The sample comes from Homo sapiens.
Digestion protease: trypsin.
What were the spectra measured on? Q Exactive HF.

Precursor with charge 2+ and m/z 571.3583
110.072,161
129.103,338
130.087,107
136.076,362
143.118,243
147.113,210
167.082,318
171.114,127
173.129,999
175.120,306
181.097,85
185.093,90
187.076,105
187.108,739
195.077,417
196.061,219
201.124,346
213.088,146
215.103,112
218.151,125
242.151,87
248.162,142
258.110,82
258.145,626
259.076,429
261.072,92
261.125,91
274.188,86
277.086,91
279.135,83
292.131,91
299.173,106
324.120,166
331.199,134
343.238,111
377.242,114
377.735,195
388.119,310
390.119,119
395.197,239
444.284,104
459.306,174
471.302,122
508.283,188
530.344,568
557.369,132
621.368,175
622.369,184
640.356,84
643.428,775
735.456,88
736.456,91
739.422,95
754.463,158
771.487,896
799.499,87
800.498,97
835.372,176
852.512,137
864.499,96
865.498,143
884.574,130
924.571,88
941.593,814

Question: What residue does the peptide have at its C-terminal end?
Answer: That is arginine (R).

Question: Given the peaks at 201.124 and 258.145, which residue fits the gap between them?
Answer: Gap 57.021: glycine (G), residue mass 57.021.

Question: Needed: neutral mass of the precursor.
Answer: Subtract 1.00728 from the m/z and multiply the result by 2: 1140.702 Da.

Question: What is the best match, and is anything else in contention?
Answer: SLGLQLAK[+57.0215]VR
Confidence in the match: fairly confident, 90%

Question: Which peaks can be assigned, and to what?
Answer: int. LG-CO 143.12; int. LG 171.11; a2+ 173.13; y1+ 175.12; b2+ 201.12; int. LQ 242.15; b3+ 258.15; y2+ 274.19; int. GLQ 299.17; y6-NH3++ 377.74; y3+ 459.31; y8++ 471.30; y4+ 530.34; y5+ 643.43; y6-NH3+ 754.46; y6+ 771.49; y7+ 884.57; y8-NH3+ 924.57; y8+ 941.59

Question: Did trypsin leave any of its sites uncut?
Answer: The peptide contains none.

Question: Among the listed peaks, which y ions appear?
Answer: y1, y2, y3, y4, y5, y6, y7 and y8.